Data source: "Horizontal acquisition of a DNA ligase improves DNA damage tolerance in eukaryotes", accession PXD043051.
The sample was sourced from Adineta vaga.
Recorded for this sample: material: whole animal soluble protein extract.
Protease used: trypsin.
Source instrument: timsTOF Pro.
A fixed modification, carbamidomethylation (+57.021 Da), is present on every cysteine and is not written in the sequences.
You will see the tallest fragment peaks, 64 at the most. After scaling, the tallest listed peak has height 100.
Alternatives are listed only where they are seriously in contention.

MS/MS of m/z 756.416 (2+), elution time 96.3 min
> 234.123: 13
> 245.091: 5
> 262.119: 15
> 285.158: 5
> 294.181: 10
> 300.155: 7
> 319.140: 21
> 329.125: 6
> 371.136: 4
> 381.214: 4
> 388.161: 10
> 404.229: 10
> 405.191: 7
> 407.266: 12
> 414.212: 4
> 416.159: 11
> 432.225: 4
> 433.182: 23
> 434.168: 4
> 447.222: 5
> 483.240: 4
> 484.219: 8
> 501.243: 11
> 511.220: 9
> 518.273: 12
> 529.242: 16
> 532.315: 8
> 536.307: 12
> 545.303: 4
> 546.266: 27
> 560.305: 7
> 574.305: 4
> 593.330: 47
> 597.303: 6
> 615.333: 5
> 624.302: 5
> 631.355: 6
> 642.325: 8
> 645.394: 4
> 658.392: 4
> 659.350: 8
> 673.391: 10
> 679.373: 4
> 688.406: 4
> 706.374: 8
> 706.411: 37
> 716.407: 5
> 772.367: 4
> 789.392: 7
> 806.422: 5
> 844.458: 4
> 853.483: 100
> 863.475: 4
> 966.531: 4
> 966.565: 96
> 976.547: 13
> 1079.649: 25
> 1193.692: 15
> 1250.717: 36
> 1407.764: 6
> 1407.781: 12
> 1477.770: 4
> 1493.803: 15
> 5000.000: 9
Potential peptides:
- NFGNILFIGELFK (firm, 99%)
Theoretical neutral mass: 1510.8184 Da
Intensity explained: 73%
Bond coverage: 10 of 12
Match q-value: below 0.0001
Precursor neutral mass: 1510.817 Da
Order taken from the database: N1-F2, F12-K13
Peak identities: y2 at 294.181, y3 at 407.266, y4 at 536.307, y5 at 593.330, y6 at 706.411, y7 at 853.483, y8 at 966.565, y9 at 1079.649, y10 at 1193.692, y11 at 1250.717, b2 at 262.119, b3 at 319.140, b4 at 433.182, b5 at 546.266, b6 at 659.350, b7 at 806.422, y6-H2O at 688.406, b2-NH3 at 245.091, b4-NH3 at 416.159, b5-NH3 at 529.242, b6-NH3 at 642.325, b7-NH3 at 789.392, a2 at 234.123, a4 at 405.191, a5 at 518.273, a6 at 631.355, internal-GNI at 285.158, internal-IGE at 300.155, internal-FGNI at 432.225, internal-FIGE at 447.222